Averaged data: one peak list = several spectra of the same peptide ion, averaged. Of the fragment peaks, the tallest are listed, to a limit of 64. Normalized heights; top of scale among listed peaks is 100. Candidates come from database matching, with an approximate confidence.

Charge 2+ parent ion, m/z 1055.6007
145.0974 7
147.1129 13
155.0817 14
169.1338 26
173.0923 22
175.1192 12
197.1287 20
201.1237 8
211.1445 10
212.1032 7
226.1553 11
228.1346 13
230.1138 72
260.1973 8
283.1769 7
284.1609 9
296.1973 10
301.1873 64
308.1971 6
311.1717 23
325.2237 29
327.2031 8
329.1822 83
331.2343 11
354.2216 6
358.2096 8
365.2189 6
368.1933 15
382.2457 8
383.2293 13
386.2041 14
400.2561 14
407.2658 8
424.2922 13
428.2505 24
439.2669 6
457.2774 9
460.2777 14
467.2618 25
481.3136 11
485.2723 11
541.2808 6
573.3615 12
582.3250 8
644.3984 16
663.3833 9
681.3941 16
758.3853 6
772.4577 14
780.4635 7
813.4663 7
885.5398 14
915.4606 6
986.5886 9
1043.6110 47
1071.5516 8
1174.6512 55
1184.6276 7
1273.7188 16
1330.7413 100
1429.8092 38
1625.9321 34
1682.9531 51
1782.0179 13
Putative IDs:
* TAGVVGPVVGVMGTLQALEAIK (near certain, 99%)
Modifications: none
Molecular formula: C94H164N24O28S
Monoisotopic mass: 2109.1868 Da
Explained intensity: 81%
Bond coverage: 20 of 21
Order taken from the database: T1-A2
Peak identities: y1+ +K (147.1129), y2+ +I (260.1973), y3+ +A (331.2343), y4+ +E (460.2777), y5+ +L (573.3615), y6+ +A (644.3984), y7+ +Q (772.4577), y8+ +L (885.5398), y9+ +T (986.5886), y10+ +G (1043.6110), y11+ +M (1174.6512), y12+ +V (1273.7188), y13+ +G (1330.7413), y14+ +V (1429.8092), y16+ +PV (1625.9321), y16++ (813.4663), y17+ +G (1682.9531), y18+ +V (1782.0179), b2+ +TA (173.0923), b3+ +G (230.1138), b4+ +V (329.1822), b5+ +V (428.2505), b6+ +G (485.2723), b7+ +P (582.3250), b8+ +V (681.3941), b9+ +V (780.4635), b2-H2O+ (155.0817), b3-H2O+ (212.1032), b4-H2O+ (311.1717), b6-H2O+ (467.2618), b8-H2O+ (663.3833), a2+ (145.0974), a4+ (301.1873), a5+ (400.2561), a6+ (457.2774), int. PV-CO (169.1338), int. PV (197.1287), int. AGV (228.1346), int. PVV (296.1973), int. AGVV (327.2031)

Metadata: Sample: Escherichia coli. Frag. method: HCD.